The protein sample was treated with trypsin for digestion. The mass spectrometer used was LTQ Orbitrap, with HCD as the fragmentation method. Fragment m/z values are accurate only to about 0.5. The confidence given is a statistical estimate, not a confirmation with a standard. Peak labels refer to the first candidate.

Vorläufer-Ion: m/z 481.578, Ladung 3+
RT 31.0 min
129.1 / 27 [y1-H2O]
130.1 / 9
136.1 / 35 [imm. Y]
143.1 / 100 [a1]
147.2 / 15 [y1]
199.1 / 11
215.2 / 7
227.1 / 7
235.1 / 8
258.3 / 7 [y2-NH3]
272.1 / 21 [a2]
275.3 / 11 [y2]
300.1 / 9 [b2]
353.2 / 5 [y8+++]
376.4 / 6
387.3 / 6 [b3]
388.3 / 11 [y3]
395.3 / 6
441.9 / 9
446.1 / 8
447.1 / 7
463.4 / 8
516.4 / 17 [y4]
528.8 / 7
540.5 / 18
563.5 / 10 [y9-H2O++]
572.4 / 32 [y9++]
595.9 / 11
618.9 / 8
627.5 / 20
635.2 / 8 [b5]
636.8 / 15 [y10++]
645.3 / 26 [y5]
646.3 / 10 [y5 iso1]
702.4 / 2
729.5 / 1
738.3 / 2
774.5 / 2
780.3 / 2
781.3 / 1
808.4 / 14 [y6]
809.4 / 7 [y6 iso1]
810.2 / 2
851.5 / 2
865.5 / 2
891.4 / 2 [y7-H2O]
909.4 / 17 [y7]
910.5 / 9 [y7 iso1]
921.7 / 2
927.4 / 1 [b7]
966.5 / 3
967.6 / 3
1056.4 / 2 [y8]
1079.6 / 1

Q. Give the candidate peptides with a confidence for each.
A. [Carbamidomethyl]-LESM[Oxidation]TYEQLKK (0.90)

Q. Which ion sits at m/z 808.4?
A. mz=808.4; ion=y6; description=the last 6 residues (YEQLKK), charge 1+

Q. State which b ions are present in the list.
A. b2, b3, b5 and b7.